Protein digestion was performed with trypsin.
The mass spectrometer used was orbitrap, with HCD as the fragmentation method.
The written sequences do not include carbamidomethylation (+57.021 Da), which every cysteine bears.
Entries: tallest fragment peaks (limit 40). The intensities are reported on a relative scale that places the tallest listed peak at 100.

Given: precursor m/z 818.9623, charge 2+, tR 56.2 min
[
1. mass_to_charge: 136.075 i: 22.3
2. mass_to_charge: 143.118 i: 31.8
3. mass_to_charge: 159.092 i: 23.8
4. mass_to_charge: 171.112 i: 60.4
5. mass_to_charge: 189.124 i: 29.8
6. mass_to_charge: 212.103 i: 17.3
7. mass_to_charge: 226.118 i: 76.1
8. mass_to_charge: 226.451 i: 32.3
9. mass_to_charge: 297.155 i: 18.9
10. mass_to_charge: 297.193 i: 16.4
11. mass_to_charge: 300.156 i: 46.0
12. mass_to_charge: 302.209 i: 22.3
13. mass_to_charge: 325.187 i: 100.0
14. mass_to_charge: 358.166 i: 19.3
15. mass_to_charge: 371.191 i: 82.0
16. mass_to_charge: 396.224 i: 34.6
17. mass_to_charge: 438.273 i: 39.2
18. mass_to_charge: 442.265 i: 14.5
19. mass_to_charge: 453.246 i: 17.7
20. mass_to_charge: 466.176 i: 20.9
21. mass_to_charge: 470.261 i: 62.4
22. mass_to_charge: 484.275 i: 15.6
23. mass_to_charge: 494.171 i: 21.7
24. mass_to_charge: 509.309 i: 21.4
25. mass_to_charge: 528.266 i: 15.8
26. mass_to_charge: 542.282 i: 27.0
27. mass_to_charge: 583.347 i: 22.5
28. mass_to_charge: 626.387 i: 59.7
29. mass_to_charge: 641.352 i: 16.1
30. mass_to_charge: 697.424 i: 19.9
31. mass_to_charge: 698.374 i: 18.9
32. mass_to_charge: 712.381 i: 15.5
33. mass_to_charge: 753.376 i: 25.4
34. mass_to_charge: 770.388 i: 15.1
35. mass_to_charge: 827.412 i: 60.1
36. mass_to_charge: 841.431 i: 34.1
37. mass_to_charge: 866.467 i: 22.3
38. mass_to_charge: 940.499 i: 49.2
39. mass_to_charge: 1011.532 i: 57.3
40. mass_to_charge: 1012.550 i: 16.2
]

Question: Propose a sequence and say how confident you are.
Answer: AVEAVLDEIAPQVIGL (almost certain)

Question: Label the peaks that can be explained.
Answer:
189.124  y(2)
302.209  y(3)
626.387  y(6)
697.424  y(7)
171.112  b(2)
300.156  b(3)
371.191  b(4)
470.261  b(5)
583.347  b(6)
698.374  b(7)
827.412  b(8)
940.499  b(9)
1011.532  b(10)
143.118  a(2)
442.265  a(5)
226.118  internal-PQ
297.155  internal-APQ
325.187  internal-PQV
396.224  internal-APQV
438.273  internal-PQVI